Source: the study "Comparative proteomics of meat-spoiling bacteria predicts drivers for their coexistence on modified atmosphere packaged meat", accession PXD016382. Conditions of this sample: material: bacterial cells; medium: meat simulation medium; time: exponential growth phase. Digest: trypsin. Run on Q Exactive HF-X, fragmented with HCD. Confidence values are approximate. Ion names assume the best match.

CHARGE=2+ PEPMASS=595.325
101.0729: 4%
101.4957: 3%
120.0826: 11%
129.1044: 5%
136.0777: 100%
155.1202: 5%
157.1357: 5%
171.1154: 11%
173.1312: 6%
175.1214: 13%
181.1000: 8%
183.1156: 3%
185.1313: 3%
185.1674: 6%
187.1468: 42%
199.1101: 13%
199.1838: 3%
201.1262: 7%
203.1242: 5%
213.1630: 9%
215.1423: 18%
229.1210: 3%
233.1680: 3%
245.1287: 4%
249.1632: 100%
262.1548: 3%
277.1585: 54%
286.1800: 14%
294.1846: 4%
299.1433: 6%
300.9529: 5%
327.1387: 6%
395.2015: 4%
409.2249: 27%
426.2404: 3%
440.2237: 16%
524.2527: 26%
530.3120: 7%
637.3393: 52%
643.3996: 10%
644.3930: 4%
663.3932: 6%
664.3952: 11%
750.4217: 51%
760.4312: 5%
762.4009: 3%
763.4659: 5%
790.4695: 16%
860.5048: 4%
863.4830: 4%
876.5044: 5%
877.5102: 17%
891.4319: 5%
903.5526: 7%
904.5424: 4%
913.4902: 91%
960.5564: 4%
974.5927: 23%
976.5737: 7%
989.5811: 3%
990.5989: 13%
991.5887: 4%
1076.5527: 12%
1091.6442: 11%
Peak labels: 175.1214 is y1; 262.1548 is y2; 409.2249 is y3; 524.2527 is y4; 637.3393 is y5; 750.4217 is y6; 913.4902 is y7; 1076.5527 is y8; 277.1585 is b2; 440.2237 is b3; 245.1287 is y2-NH3; 249.1632 is a2; 201.1262 is internal LD-CO; 229.1210 is internal LD; 299.1433 is internal YY-CO; 327.1387 is internal YY; 120.0826 is Imm-F; 136.0777 is Imm-Y
Assignment: LYYLLDFSR (99%)
Elemental formula: C58H84N12O15 | Cleavages seen: 8 of 8 | From protein: DNA repair protein RecO (recO, A0A1D2LHL8) | Protein's organism: Brochothrix thermosphacta | Neutral mass: 1188.635 Da | Residues whose order the peaks leave open: none